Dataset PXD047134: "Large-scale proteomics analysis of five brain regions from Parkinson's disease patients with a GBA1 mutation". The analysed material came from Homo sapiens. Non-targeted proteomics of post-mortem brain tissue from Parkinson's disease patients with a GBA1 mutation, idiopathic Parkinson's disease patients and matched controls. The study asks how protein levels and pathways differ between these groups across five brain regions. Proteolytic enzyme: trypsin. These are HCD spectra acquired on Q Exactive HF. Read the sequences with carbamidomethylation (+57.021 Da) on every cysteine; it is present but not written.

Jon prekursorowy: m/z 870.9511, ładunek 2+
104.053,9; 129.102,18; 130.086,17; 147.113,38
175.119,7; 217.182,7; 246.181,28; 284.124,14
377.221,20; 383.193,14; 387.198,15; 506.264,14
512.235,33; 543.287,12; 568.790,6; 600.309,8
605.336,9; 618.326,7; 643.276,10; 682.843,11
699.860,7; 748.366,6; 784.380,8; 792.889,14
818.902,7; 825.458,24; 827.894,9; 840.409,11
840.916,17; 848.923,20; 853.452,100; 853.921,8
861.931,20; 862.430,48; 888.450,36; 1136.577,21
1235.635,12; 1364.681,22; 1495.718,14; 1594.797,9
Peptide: RTEGVGPGVPGEVEMVK
Certainty: near certain, 99%
Could also be: none found
Modifications: none
Elemental formula: C74H125N21O25S
Theoretical neutral mass: 1739.8876 Da
Intensity explained: 82%
Bonds covered: 9 of 16
Protein: Mitogen-activated protein kinase 3 (MAPK3, P27361)
Order not shown by the fragments: R1-E3, G4-V5, P7-V9, P10-E12
Annotation: 104.053 (imm M) | 129.102 (y1-H2O) | 130.086 (y1-NH3) | 147.113 (y1) | 246.181 (y2) | 284.124 (int(PGE)) | 377.221 (y3) | 383.193 (int(VPGE)) | 387.198 (b3) | 506.264 (y4) | 512.235 (int(PGEVE)) | 543.287 (b5) | 568.790 (b12^2) | 600.309 (b6) | 605.336 (y5) | 618.326 (b13^2) | 643.276 (int(PGEVEM)) | 682.843 (b14^2) | 748.366 (b15^2) | 784.380 (y16-NH3^2) | 825.458 (a9) | 853.452 (b9) | 862.430 (precursor-NH3^2) | 888.450 (y8) | 1136.577 (b12) | 1235.635 (b13) | 1364.681 (b14) | 1495.718 (b15) | 1594.797 (b16)